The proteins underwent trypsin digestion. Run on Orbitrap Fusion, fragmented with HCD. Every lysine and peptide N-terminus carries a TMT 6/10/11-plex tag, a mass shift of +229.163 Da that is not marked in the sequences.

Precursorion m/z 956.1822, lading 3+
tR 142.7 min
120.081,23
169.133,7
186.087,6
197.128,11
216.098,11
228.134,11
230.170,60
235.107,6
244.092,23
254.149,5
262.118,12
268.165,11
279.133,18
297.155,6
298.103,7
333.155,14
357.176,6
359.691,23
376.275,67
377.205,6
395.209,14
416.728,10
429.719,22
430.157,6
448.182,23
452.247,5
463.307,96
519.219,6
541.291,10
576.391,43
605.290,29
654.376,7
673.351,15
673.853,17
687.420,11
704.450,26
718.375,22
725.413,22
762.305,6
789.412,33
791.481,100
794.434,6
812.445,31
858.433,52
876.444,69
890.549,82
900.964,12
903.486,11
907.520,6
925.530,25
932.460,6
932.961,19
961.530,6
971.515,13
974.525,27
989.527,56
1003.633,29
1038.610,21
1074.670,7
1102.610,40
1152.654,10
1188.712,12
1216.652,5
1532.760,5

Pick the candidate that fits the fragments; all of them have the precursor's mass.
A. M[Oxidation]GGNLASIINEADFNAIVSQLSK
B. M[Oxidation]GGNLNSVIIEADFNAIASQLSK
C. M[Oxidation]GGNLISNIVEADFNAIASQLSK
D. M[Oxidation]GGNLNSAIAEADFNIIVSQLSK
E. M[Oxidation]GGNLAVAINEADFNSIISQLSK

A
Count the b and y ions that match: 17 for A, 9 for B, 9 for C, 10 for D and 9 for E.

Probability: 0.99
Ions assigned: 120.081 [imm(F)]; 186.087 [internal-NA]; 216.098 [internal-SQ]; 228.134 [internal-NL]; 230.170 [tag ion]; 244.092 [internal-NE]; 262.118 [internal-FN]; 333.155 [internal-FNA]; 357.176 [internal-INE]; 376.275 [y1]; 377.205 [b1]; 430.157 [internal-NEAD]; 448.182 [internal-ADFN]; 463.307 [y2]; 541.291 [b4-CH4SO]; 576.391 [y3]; 605.290 [b4]; 654.376 [b5-CH4SO]; 687.420 [y4-NH3]; 704.450 [y4]; 718.375 [b5]; 725.413 [b6-CH4SO]; 789.412 [b6]; 791.481 [y5]; 812.445 [b7-CH4SO]; 858.433 [b7-H2O]; 876.444 [b7]; 890.549 [y6]; 925.530 [b8-CH4SO]; 961.530 [a8]; 971.515 [b8-H2O]; 989.527 [b8]; 1003.633 [y7]; 1038.610 [b9-CH4SO]; 1074.670 [y8]; 1102.610 [b9]; 1152.654 [b10-CH4SO]; 1188.712 [y9]; 1216.652 [b10]